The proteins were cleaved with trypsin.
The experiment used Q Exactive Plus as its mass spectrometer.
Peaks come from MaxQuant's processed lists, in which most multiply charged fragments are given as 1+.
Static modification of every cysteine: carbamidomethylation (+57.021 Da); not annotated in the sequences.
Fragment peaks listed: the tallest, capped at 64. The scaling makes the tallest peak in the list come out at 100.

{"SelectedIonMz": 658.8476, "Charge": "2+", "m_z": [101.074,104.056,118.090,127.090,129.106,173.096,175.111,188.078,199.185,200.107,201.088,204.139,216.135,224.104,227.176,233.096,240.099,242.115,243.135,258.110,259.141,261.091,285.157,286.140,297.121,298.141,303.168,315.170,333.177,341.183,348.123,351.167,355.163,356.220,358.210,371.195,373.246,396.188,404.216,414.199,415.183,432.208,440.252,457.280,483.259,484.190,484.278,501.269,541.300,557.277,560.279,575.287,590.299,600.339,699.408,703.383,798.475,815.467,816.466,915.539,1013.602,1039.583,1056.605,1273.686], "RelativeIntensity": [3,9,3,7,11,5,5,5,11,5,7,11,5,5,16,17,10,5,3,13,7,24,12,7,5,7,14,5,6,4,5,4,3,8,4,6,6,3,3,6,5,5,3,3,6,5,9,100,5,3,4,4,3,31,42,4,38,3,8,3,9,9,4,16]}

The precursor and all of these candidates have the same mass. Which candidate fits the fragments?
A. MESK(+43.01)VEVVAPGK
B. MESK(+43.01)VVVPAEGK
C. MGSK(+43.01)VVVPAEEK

B: MESK(+43.01)VVVPAEGK.

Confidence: 90%
Ion assignments:
ion	m/z
y5+	501.27
y7+	699.41
y8+	798.48
y6+	600.34
b2+	261.09
a2+	233.10
int(AEG)	258.11
int(AEG-H2O)	240.10
y10-NH3+	1039.58
int(PAE)	298.14
int(AE)	201.09
int(SK(+43.01))	259.14
y5-H2O+	483.26
y3+	333.18
b3+	348.12
y3-H2O+	315.17
int(SK(+43.01)V)	358.21
y10+	1056.61
y4+	404.22
int(PAEG)	355.16
int(SK(+43.01)VV)	457.28